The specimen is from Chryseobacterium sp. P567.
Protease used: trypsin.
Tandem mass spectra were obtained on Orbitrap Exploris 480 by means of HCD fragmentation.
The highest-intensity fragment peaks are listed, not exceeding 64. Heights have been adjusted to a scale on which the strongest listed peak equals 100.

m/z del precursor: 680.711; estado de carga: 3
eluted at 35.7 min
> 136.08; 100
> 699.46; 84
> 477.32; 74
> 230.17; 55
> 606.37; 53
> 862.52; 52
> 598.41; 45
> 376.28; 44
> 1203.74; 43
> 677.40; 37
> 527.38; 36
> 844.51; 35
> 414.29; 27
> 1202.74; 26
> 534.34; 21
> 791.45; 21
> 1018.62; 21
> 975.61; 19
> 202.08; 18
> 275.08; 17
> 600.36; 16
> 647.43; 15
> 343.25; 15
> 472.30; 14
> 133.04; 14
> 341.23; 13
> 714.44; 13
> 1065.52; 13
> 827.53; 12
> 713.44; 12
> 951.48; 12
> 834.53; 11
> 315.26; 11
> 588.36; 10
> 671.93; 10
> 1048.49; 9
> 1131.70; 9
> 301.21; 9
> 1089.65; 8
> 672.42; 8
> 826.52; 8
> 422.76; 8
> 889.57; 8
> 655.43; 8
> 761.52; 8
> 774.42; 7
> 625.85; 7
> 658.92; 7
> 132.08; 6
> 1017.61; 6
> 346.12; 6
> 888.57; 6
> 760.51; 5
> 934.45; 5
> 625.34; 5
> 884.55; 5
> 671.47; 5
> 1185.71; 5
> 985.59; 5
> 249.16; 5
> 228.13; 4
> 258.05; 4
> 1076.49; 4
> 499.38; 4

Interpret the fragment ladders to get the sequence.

In neutral form, the 3+ precursor at m/z 680.711 has a mass of 2039.111 Da.

y fragments, read from the C-terminus, starting with one water and one proton (19.018):
y1 376.28: +357.26 = K(+229.16)
y2 477.32: +101.04 = T
y3 606.37: +129.05 = E
y4 677.40: +71.03 = A
y5 791.45: +114.05 = N
y6 951.48: +160.03 = C(+57.02)
y7 1065.52: +114.04 = N
Remainder from the last y ion to MH+: 974.60 = a gap that this step does not resolve

b series | from N-terminus | start H+ (1.007):
b1 301.21: +300.20 = A with the terminal +229.16
b2 414.29: +113.08 = L/I
b3 527.38: +113.09 = L/I
b4 598.41: +71.03 = A
b5 699.46: +101.05 = T
b6 862.52: +163.06 = Y
b7 975.61: +113.09 = L/I
b8 1089.65: +114.04 = N

Peptide match [+229.1629]-ALIATYINC[+57.0215]NAETK[+229.1629]; calc. mass 2039.113 Da. These steps cannot tell L from I.

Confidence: 0.99
Assigned peaks: 133.04 immonium C(cam), 136.08 immonium Y, 228.13 int. IN, 230.17 cleaved tag, 275.08 int. NC[+57.0215], 301.21 b1, 346.12 int. C[+57.0215]NA, 376.28 y1, 414.29 b2, 477.32 y2, 499.38 a3, 527.38 b3, 588.36 y3-H2O, 598.41 b4, 606.37 y3, 671.47 a5, 677.40 y4, 699.46 b5, 774.42 y5-NH3, 791.45 y5, 834.53 a6, 844.51 b6-H2O, 862.52 b6, 934.45 y6-NH3, 951.48 y6, 975.61 b7, 1048.49 y7-NH3, 1065.52 y7, 1089.65 b8